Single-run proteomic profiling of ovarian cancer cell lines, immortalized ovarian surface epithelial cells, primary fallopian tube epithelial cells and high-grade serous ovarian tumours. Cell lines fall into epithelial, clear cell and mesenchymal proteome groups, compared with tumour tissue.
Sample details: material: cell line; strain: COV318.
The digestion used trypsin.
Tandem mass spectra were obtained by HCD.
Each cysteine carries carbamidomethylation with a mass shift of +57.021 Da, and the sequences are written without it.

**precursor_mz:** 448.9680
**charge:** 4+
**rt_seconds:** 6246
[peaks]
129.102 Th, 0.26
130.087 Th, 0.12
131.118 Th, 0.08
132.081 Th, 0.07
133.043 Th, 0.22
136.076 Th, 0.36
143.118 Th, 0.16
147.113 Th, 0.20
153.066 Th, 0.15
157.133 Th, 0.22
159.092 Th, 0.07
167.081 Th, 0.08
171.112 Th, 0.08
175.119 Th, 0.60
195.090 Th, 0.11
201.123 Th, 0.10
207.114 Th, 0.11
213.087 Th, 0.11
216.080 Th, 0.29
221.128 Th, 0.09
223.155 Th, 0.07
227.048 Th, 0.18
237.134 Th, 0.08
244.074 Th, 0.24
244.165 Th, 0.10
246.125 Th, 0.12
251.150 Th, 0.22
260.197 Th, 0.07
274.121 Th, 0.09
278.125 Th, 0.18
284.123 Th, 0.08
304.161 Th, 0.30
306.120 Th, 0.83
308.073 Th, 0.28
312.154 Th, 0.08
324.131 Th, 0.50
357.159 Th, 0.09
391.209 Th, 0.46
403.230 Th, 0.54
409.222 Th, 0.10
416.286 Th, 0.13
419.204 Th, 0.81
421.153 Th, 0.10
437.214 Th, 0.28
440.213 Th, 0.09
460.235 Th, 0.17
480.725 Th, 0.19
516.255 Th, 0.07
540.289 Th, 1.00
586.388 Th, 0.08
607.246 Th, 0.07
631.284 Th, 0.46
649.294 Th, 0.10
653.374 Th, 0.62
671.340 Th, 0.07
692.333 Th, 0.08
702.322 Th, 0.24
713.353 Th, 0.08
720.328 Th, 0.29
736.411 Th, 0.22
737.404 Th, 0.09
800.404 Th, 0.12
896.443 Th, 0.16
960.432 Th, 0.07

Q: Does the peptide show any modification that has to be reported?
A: Yes, namely oxidation on M10.

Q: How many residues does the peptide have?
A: 15 residues long.

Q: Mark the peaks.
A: {"y1": 175.12, "y2": 304.16, "y3": 403.23, "y4": 540.29, "y5": 653.37, "y6": 800.40, "y7": 960.43, "y7^2+": 480.73, "b3": 324.13, "b4": 437.21, "b6": 649.29, "b7": 720.33, "y6-CH4SO": 736.41, "y7-CH4SO": 896.44, "b3-H2O": 306.12, "b4-H2O": 419.20, "b5-H2O": 516.26, "b6-H2O": 631.28, "b7-H2O": 702.32, "a4": 409.22, "a7": 692.33, "GH internal": 195.09, "PD internal": 213.09, "HL-CO internal": 223.16, "HV internal": 237.13, "IC-CO internal": 246.13, "HL internal": 251.15, "IC internal": 274.12, "PDA internal": 284.12, "CM[+15.9949] internal": 308.07, "Imm-C(cam)": 133.04}

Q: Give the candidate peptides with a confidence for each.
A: EGHLPDAICM[+15.9949]IHVER (99%)

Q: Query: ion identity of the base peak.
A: The ion y4 gives the peak at m/z 540.289; it corresponds to the last 4 residues (HVER), charge 1+.